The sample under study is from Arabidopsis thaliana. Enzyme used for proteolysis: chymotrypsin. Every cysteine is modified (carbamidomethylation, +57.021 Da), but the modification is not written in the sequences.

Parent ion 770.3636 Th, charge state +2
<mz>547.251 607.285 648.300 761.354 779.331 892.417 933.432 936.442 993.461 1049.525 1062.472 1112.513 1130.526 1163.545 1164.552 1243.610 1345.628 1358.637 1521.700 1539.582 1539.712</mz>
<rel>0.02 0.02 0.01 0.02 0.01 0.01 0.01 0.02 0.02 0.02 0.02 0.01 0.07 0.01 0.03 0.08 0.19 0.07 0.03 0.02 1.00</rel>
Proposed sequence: GHPSVEGDITHIDY, probability 99%
Mods: none
Theoretical neutral mass: 1538.7001 Da
Precursor mass error: +8.1 ppm
Explained intensity: 92%
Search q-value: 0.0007
Measured neutral mass: 1538.713 Da
Peak labels: y4 at 547.251, b6 at 607.285, y5 at 648.300, p-H2O++ at 761.354, b8 at 779.331, b9 at 892.417, y8 at 933.432, b10 at 993.461, y9 at 1062.472, b11-H2O at 1112.513, b11 at 1130.526, b12 at 1243.610, y12 at 1345.628, b13 at 1358.637, p at 1539.712